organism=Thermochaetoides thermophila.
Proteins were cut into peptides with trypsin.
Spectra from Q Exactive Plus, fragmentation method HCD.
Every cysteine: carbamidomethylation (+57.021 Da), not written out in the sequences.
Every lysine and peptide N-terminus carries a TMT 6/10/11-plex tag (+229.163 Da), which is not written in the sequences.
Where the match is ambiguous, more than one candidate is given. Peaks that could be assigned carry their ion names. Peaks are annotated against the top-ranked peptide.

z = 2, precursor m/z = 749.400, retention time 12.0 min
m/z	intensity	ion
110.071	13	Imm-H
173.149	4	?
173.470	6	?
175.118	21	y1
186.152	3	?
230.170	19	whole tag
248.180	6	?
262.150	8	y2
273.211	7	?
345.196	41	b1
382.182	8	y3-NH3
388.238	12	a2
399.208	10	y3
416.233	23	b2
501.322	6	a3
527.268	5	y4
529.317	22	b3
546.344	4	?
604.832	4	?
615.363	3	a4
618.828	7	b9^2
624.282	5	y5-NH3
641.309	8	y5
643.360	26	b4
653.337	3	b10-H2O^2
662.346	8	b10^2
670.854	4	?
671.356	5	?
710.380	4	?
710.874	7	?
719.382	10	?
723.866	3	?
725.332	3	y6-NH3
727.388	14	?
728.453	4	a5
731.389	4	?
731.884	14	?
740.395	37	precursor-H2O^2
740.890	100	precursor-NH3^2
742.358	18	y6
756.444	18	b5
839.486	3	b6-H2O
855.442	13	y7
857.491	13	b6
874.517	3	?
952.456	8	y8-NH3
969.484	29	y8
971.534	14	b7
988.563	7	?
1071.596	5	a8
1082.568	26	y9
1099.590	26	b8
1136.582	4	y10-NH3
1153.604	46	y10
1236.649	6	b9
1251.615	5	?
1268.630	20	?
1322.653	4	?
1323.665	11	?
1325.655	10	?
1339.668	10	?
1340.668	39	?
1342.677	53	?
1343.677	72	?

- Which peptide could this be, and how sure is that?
  * DALNLTNQHSR (prob. 0.99)

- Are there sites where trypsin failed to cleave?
  Missed cleavages: none.

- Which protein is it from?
  Putative 60S ribosomal protein (CTHT_0070250, G0SHJ6, Chaetomium thermophilum), residues 31 to 41.